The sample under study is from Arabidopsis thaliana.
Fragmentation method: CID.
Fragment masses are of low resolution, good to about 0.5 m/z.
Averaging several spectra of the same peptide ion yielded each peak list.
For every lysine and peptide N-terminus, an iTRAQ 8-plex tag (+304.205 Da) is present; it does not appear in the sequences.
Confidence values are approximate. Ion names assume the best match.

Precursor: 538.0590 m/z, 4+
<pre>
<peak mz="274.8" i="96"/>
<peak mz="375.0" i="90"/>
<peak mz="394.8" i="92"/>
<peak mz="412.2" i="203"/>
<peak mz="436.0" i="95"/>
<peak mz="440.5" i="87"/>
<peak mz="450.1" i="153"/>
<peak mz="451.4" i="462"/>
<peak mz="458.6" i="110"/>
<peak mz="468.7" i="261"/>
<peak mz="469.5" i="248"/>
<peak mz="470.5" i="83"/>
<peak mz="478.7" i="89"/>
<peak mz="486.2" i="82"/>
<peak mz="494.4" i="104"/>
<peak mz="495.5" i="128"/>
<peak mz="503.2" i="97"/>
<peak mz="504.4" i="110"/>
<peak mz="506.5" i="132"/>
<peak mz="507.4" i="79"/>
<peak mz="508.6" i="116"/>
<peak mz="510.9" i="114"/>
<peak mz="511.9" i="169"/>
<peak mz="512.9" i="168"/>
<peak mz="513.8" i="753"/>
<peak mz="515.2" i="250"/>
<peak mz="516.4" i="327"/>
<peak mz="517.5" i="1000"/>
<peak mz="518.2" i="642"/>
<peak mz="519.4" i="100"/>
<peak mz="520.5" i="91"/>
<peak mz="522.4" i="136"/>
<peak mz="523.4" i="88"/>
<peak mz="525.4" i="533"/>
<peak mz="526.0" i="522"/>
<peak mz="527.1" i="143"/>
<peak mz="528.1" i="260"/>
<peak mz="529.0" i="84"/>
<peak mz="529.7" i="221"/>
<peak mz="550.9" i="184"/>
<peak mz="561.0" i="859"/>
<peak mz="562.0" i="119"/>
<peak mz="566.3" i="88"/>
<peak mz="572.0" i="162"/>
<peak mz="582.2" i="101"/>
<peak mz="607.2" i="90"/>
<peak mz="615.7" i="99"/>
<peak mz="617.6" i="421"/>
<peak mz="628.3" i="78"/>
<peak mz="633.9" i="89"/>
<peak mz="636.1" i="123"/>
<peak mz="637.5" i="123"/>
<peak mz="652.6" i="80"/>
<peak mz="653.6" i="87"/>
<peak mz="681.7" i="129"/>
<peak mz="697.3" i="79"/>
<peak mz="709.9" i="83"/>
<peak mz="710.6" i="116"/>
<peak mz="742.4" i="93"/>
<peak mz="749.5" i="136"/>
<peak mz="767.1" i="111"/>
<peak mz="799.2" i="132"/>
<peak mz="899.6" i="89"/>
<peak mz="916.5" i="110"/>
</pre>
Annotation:
y8	742.4
y10++ +GH	468.7
y11++ +I	525.4
y12++ +A	561.0
y13++ +I	617.6
y15++ +GA	681.7
y16++ +G	709.9
y17++ +N	767.1
b2 +VN	518.2
b7	916.5
b11++	636.1
y7-NH3	628.3
b2 M+1	519.4
Suggested sequence: VNVNGGAIAIGHPLGATGAR
Confidence: confident, 99%
Elemental formula: C86[13C]7H157N30[15N]O27 | Theoretical neutral mass: 2148.2070 Da | Explained intensity: 29% | Protein's organism: Arabidopsis thaliana